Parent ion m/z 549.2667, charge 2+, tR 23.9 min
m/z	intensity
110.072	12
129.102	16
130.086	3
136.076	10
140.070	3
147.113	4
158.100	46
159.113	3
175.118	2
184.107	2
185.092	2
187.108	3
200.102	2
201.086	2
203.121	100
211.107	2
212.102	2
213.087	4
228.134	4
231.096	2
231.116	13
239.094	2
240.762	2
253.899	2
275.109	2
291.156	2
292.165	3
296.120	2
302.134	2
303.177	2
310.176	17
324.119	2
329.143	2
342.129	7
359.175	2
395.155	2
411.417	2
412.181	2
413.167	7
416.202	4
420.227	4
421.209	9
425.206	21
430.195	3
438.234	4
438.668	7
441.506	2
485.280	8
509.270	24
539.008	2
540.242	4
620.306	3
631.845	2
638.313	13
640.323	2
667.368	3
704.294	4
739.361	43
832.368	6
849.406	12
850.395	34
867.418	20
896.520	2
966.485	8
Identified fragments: {"147.113": "y1", "310.176": "y2", "438.234": "y3", "509.270": "y4", "638.313": "y5", "739.361": "y6", "867.418": "y7", "966.485": "y8", "231.116": "b2", "359.175": "b3", "129.102": "y1-18", "130.086": "y1-17", "292.165": "y2-18", "420.227": "y3-18", "421.209": "y3-17", "620.306": "y5-18", "849.406": "y7-18", "850.395": "y7-17", "425.206": "y7-18^2", "203.121": "a2", "200.102": "int. AQ", "201.086": "int. EA", "213.087": "int. TE-18", "228.134": "int. VQ", "231.096": "int. TE", "302.134": "int. TEA", "329.143": "int. EAQ", "430.195": "int. QTEA", "136.076": "immonium Y"}
Interpretation: MVQTEAQYK
Confidence: 99%
Modifications: none | Monoisotopic mass: 1096.5223 Da | Matched intensity: 71% | From protein: Tyrosine-protein phosphatase non-receptor type 6 (PTPN6, P29350) | Location: 498-506 | Taxon: Homo sapiens | Precursor neutral mass: 1096.519 Da

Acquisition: The analysed material came from Homo sapiens. The experiment used HCD for fragmentation.